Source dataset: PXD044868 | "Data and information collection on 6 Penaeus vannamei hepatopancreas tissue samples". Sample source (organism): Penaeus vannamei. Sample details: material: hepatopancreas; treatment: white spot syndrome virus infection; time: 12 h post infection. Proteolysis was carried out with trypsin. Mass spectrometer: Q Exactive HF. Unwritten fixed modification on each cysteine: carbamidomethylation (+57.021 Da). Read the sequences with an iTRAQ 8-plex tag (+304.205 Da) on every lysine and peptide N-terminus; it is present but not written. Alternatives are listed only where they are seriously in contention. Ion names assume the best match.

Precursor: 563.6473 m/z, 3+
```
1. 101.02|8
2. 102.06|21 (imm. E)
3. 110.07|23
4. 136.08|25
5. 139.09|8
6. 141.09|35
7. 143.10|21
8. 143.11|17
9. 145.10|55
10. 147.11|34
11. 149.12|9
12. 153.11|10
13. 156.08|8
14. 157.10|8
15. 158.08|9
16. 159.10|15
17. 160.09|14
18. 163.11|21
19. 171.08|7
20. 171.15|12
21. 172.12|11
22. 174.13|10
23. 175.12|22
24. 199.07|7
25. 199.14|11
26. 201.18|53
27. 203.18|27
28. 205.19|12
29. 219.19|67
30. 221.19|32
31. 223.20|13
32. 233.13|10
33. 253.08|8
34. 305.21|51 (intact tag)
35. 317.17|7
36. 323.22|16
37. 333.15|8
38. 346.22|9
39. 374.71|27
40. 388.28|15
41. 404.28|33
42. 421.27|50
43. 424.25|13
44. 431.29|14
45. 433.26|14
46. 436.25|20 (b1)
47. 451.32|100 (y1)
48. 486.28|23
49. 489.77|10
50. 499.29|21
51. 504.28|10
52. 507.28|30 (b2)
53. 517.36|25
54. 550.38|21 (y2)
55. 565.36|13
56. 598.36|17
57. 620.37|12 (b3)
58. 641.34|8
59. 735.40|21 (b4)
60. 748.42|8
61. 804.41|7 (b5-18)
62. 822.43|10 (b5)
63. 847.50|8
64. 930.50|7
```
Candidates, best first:
  MALDSESTVK | 99%
Mods: only the fixed ones
Elemental formula: C58[13C]14H125N17[15N]2O24S
Error: -4.5 ppm
Explained intensity: 23%
Backbone bonds with an ion: 7 of 9
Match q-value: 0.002
Organism: Penaeus vannamei
Neutral mass: 1687.920 Da
Order not fixed by the main ion series: E6-T8